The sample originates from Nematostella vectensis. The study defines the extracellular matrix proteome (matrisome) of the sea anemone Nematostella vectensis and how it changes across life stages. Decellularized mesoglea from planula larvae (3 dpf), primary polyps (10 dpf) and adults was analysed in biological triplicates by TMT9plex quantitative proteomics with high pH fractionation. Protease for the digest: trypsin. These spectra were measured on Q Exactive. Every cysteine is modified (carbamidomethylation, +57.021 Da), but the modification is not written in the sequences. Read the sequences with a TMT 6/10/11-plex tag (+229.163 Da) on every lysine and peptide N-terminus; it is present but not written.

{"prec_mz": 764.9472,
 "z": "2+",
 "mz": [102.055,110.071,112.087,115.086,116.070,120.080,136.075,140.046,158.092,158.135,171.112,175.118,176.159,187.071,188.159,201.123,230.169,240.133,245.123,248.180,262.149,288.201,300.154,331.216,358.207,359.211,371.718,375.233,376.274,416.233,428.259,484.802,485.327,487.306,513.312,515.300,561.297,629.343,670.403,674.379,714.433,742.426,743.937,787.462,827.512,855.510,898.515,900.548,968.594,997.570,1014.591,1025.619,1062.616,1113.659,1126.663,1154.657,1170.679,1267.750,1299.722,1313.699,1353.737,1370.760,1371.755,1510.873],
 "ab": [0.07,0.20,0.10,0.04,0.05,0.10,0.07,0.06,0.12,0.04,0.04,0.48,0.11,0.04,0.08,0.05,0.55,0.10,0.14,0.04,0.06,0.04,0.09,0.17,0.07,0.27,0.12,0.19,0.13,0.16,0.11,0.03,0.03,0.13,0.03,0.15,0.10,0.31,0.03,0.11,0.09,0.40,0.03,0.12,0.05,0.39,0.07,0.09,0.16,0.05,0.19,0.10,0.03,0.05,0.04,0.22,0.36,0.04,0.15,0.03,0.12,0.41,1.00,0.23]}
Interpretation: EGVNLLLGELSR, 99%
Modified residues: only the fixed ones; Formula: C64[13C]4H118N17[15N]O21; Monoisotopic mass: 1527.8823 Da; Precursor error: -1.6 ppm; Matched intensity: 62%; From protein: Mediator of RNA polymerase II transcription subunit 6 (MED6, A7RP29); Protein positions: 194-205; Species: Nematostella vectensis
Assignments: 102.055 [E immonium], 112.087 [R-NH3 immonium], 158.092 [y1-NH3], 171.112 [int LG], 175.118 [y1], 187.071 [int GE], 201.123 [int LS], 230.169 [whole tag], 245.123 [y2-NH3], 262.149 [y2], 300.154 [int LGE], 331.216 [a1], 358.207 [y3-NH3], 359.211 [b1], 375.233 [y3], 416.233 [b2], 487.306 [a3], 515.300 [b3], 561.297 [y5], 629.343 [b4], 674.379 [y6], 714.433 [a5], 742.426 [b5], 787.462 [y7], 827.512 [a6], 855.510 [b6], 900.548 [y8], 968.594 [b7], 997.570 [y9-NH3], 1014.591 [y9], 1025.619 [b8], 1113.659 [y10], 1126.663 [a9], 1154.657 [b9], 1170.679 [y11], 1267.750 [b10]